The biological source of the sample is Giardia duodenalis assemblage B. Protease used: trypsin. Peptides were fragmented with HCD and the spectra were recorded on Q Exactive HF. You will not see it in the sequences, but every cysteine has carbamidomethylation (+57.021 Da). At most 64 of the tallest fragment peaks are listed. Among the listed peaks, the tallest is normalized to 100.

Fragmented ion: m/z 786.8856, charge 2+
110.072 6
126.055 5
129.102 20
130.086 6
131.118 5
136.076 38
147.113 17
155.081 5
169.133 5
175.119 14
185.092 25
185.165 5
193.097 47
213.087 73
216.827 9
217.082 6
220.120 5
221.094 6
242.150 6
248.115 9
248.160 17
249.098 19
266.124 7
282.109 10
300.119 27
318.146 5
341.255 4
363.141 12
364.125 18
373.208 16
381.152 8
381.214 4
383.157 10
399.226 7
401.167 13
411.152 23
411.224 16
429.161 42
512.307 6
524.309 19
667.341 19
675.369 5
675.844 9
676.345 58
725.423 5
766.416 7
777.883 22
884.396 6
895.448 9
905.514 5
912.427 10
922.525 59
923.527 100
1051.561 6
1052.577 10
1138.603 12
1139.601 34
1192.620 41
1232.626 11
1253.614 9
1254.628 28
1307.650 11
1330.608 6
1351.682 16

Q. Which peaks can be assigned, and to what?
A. 1192.62 = y10 | 136.08 = Y immonium | 300.12 = int DPS | 777.88 = precursor-H2O^2+ | 667.34 = y5 | 249.10 = b2-NH3 | 364.13 = b3-NH3 | 175.12 = y1 | 363.14 = b3-H2O | 1307.65 = y11 | 282.11 = int DPS-H2O | 248.12 = b2-H2O | 895.45 = y7 | 381.15 = b3 | 266.12 = b2 | 766.42 = y6 | 110.07 = H immonium

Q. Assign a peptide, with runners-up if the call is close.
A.
1. QHDPSIEVSIYER (99%)
Probably co-isolated: GYPDSEPTTVLYTK, charge 2, m/z 785.89; its peaks: 147.11 = y1 | 221.09 = b2 | 248.16 = y2 | 318.15 = b3 | 411.22 = y3 | 524.31 = y4 | 922.53 = y8 | 1051.56 = y9 | 1138.60 = y10